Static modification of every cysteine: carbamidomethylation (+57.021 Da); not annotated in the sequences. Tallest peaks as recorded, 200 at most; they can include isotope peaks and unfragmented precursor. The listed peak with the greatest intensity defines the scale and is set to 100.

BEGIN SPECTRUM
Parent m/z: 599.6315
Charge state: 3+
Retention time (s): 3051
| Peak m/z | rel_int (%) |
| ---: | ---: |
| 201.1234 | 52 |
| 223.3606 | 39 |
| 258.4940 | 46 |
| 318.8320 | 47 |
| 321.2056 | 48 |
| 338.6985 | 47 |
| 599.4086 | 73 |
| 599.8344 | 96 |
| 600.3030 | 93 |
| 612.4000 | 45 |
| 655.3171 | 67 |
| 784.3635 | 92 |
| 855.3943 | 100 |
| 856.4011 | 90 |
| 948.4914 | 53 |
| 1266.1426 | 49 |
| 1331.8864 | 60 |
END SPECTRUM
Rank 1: SNQATVDLIAEFEGFR [0.60]
Observed mass: 1795.873 Da
Ion assignments: {"655.3171": "y5", "784.3635": "y6", "855.3943": "y7", "856.4011": "y7 13C"}

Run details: The sample comes from Thermochaetoides thermophila. Sample details: material: purified mitochondrial complex I. Proteins were subjected to digestion with trypsin. The mass spectrometer used was Orbitrap Fusion Lumos, with HCD as the fragmentation method.